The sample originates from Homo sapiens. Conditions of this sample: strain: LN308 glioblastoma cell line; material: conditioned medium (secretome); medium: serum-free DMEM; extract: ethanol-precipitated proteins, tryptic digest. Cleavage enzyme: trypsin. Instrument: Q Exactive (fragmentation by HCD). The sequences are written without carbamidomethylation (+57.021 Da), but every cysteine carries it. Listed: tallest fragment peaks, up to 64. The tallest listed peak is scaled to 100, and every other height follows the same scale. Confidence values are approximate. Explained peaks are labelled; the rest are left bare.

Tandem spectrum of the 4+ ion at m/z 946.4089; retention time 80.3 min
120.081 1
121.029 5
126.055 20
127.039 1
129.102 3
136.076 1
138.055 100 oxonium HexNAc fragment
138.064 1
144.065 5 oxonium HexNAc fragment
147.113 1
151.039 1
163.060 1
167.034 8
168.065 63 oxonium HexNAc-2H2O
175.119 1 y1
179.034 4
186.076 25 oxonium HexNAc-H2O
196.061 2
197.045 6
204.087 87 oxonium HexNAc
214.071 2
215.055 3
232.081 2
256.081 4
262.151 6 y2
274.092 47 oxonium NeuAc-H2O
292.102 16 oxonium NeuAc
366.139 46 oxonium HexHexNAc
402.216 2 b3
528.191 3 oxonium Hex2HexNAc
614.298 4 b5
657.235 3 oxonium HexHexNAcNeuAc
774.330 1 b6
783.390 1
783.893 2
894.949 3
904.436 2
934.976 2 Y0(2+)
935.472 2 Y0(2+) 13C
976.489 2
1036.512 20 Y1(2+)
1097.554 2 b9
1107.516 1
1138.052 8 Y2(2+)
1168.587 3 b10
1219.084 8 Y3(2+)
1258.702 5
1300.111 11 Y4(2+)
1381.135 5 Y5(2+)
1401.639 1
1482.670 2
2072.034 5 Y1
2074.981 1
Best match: KLCPDCPLLAPLN(+1913.68)DSR (fairly confident)
Modified residues: an N-glycan of composition HexNAc4Hex5NeuAc1 on N13 | Intensity explained: 85% | Backbone bonds with an ion: 7 of 15 | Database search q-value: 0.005 | From protein: Alpha-2-HS-glycoprotein (AHSG, P12763) | Organism: Bos taurus